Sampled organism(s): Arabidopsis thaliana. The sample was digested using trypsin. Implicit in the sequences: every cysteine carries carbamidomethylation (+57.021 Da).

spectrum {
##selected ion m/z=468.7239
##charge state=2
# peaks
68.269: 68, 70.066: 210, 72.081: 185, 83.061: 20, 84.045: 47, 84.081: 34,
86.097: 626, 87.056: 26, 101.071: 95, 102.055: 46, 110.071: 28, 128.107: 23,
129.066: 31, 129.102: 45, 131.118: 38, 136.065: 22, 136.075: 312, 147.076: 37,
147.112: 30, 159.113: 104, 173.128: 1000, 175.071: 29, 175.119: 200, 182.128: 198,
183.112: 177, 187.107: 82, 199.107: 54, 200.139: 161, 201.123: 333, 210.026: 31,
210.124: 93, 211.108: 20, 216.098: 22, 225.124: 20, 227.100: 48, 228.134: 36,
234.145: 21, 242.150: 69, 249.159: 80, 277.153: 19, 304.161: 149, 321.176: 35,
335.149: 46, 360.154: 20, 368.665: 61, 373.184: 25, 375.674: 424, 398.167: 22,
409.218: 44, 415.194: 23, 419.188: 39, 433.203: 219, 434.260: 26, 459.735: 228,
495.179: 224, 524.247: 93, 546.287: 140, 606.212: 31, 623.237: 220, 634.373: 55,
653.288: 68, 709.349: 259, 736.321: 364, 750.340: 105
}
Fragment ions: y1 +R (175.119) | y2 +C (335.149) | y3 +C (495.179) | y5 +GA (623.237) | y6 +L (736.321) | y6++ (368.665) | b2 +TV (201.123) | y5-NH3 (606.212) | y6-NH3++ (360.154) | b2-H2O (183.112) | a2 (173.128) | internal-GA-CO (101.071) | internal-GA (129.066) | internal-LGA (242.150) | immonium V (72.081) | immonium L/I (86.097)
Rank 1: TVLGACCR
P(correct): 45%
Alternatives: SILQCCR (prob. 25%); VSPEDAYR (prob. 10%)